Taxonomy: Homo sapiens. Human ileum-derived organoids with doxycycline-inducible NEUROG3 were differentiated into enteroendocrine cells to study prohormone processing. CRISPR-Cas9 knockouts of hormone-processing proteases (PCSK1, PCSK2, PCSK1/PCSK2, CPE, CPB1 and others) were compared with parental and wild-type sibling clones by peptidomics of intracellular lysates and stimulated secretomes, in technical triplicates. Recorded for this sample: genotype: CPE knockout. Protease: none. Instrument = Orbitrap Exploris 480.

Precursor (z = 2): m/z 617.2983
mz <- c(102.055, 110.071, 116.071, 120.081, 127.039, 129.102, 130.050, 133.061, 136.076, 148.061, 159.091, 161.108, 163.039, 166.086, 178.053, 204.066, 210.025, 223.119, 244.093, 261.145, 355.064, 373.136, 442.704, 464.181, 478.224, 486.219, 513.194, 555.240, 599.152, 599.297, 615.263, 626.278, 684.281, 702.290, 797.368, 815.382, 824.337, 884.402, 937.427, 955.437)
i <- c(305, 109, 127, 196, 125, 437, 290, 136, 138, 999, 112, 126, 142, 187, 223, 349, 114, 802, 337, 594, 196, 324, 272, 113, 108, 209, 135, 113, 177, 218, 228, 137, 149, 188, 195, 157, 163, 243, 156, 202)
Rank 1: DQELESLSAIE
Match probability: 99%
Molecular formula: C51H84N12O23
Share of listed intensity explained: 46%
Taxon: Homo sapiens
Observed mass: 1232.582 Da
Residues the ladder does not order: D1-Q2, S8-A9
Ions assigned: Imm-E at 102.055, y1-H2O at 130.050, y1 at 148.061, b2 at 244.093, y2 at 261.145, b3 at 373.136, b4 at 486.219, b5 at 615.263, b6-H2O at 684.281, b6 at 702.290, b7-H2O at 797.368, b7 at 815.382, b8-H2O at 884.402, b9-H2O at 955.437